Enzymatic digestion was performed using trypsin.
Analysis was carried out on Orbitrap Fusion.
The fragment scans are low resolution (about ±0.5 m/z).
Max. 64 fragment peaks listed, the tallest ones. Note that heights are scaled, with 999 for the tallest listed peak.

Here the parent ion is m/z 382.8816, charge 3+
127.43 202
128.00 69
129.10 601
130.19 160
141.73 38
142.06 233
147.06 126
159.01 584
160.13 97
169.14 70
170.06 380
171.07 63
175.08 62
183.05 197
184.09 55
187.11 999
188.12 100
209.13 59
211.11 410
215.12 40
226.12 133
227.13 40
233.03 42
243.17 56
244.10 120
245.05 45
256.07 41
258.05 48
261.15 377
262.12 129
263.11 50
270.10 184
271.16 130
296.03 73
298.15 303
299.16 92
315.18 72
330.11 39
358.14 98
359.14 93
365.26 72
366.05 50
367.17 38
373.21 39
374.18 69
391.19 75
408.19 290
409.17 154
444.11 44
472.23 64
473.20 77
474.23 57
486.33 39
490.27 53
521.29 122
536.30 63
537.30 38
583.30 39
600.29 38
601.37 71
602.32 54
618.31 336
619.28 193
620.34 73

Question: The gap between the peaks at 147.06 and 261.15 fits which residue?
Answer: With a residue mass of 114.04, asparagine (N) matches the gap of 114.09.

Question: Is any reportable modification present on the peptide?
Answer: No, none to report.

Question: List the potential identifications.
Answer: DVWKPLFNK [very high, 99%]

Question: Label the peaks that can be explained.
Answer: y1-H2O at 129.10, y1 at 147.06, immonium W at 159.01, a2 at 187.11, b2 at 215.12, y2-NH3 at 244.10, y2 at 261.15, y3-NH3 at 391.19, y3 at 408.19, y4 at 521.29, y5 at 618.31

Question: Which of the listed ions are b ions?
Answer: b2.

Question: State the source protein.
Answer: Lipase, class 3 (Tery_1685, Q114W8), residues 119 to 127.